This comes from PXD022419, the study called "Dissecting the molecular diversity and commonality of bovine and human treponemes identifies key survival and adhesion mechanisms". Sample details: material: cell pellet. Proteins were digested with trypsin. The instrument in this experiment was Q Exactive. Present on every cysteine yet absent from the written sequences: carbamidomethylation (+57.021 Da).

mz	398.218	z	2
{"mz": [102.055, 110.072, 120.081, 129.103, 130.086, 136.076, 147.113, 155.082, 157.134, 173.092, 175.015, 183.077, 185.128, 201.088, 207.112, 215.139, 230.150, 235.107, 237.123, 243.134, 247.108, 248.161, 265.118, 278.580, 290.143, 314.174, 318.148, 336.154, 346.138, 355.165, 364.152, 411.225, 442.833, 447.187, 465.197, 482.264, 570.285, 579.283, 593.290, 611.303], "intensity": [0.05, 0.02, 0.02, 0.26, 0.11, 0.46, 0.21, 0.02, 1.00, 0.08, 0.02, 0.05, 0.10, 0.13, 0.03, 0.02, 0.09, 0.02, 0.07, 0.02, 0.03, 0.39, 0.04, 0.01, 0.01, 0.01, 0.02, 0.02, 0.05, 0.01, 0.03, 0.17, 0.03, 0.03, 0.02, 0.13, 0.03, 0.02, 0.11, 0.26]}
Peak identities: y1 147.113 | y2 248.161 | y3 411.225 | y4 482.264 | y5 611.303 | b2 185.128 | b3 314.174 | y1-H2O 129.103 | y1-NH3 130.086 | y2-H2O 230.150 | y5-H2O 593.290 | a2 157.134 | int. EA-CO 173.092 | int. EA-H2O 183.077 | int. EA 201.088 | int. AY-CO 207.112 | int. IE-CO 215.139 | int. AY 235.107 | int. YT-CO 237.123 | int. IE 243.134 | int. YT-H2O 247.108 | int. YT 265.118 | int. AYT-H2O 318.148 | int. AYT 336.154 | int. EAY-H2O 346.138 | int. EAY 364.152 | int. EAYT 465.197 | imm E 102.055 | imm Y 136.076
Interpretation: AIEAYTK - almost certain
Modifications: none
Theoretical neutral mass: 794.4174 Da
Intensity explained: 95%
Neutral mass: 794.421 Da
Order taken from the database: A1-I2